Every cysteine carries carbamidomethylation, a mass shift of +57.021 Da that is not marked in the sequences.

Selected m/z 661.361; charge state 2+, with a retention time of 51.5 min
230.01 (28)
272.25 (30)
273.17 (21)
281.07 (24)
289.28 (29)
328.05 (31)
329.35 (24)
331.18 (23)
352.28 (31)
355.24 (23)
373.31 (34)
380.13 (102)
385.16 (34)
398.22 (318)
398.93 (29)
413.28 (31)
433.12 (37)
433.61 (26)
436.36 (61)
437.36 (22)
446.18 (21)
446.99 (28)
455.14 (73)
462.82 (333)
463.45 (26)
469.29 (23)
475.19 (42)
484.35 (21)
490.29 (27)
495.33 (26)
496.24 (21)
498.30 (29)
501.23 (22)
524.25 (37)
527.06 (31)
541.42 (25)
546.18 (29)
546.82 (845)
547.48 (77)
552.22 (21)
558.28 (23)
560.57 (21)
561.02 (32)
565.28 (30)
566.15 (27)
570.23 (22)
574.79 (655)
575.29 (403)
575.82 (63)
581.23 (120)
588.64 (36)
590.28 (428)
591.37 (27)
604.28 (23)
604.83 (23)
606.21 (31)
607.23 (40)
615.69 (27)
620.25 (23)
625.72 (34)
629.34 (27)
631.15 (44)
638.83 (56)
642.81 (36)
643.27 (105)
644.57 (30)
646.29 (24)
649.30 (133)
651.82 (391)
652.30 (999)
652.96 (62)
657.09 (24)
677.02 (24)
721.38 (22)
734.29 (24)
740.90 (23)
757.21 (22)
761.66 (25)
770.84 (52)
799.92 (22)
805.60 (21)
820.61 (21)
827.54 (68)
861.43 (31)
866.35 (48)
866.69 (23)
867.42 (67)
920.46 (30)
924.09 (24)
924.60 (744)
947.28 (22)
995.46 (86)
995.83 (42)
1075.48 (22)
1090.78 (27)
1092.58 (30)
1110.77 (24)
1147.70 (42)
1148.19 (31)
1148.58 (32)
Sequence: AASPAPPAAASLAAR
Match probability: 99%
Formula: C57H96N18O18 | Calculated monoisotopic mass: 1320.7150 Da | Matched intensity: 50% | From protein: PDZ domain-containing protein (AB1Y20_008294, A0AB34ITX8) | Precursor neutral mass: 1320.707 Da | Order not shown by the fragments: P7-A10, S11-A14
Annotation: 380.13 [b5-H2O], 398.22 [b5], 462.82 [y10^2], 495.33 [b6], 546.82 [y12^2], 581.23 [y13-H2O^2], 590.28 [y13^2], 652.30 [precursor-H2O^2], 805.60 [b10], 827.54 [y9], 924.60 [y10], 995.46 [y11], 1092.58 [y12], 1147.70 [b14]

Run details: Sample: Prymnesium parvum. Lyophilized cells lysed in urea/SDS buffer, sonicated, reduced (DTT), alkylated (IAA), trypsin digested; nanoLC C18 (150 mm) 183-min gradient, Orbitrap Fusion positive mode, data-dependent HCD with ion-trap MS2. Peptides were produced with trypsin as the protease. The mass spectrometer used was Orbitrap Fusion, with CID as the fragmentation method. Fragment m/z values are accurate only to about 0.5.